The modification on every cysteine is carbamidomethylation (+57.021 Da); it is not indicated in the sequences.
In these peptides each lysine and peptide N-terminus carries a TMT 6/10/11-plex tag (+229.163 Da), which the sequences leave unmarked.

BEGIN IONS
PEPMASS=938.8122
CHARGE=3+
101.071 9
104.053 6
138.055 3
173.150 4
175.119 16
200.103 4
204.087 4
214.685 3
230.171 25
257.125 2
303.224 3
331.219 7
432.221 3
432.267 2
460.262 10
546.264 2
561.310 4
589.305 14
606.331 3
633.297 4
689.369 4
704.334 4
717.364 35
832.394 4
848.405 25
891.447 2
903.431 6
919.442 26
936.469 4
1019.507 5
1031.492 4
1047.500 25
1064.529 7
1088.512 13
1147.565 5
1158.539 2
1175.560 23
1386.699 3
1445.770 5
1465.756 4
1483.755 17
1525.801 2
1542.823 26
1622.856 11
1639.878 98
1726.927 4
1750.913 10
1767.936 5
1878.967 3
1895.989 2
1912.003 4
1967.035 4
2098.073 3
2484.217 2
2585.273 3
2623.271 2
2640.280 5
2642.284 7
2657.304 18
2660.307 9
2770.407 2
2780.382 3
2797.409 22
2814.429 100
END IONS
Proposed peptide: TEEQMAQQPPKGQAQASNGAER, high, 99%
Mods: only the fixed ones; Elemental formula: C110[13C]8H194N34[15N]2O41S; Matched intensity: 83%; Bond coverage: 19 of 21; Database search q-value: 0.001; Organism: Homo sapiens; Order taken from the database: G19-E21
Fragment assignments: precursor = 2814.429, y14 = 1639.878, b4 = 717.364, y13 = 1542.823, b6 = 919.442, b5 = 848.405, tag ion = 230.171, b7 = 1047.500, b8 = 1175.560, y1 = 175.119, b3 = 589.305, y11 = 1088.512, y14-NH3 = 1622.856, y15-NH3 = 1750.913, b2 = 460.262, immonium Q = 101.071, b1 = 331.219, immonium M = 104.053, y9 = 903.431, a7 = 1019.507, a8 = 1147.565, y15 = 1767.936, y12 = 1445.770, a4 = 689.369, int. AQ = 200.103, b11 = 1726.927, y7 = 704.334, a3 = 561.310, y8 = 832.394, y10 = 1031.492, b13 = 1912.003, y17 = 1967.035, y6 = 633.297, y4 = 432.221, y18 = 2098.073, a1 = 303.224, y16-NH3 = 1878.967, b21-NH3 = 2623.271, y21 = 2484.217, y5 = 546.264, a6 = 891.447, a2 = 432.267, y13-NH3 = 1525.801, int. QQ = 257.125, y16 = 1895.989, b8-NH3 = 1158.539

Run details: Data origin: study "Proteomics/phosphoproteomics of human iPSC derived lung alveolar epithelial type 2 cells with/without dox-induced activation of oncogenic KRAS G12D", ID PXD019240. Derived from Homo sapiens. The sample: strain: iPSC line with NKX2-1 GFP and SFTPC tdTomato reporters; material: iPSC-derived alveolar epithelial type 2 cells; genotype: doxycycline-inducible KRAS G12D in AAVS1; extract: whole proteome; tmt mix: doxycycline vs vehicle. Protease: trypsin. Run on Q Exactive HF-X. Peaks come from MaxQuant's processed lists, in which most multiply charged fragments are given as 1+.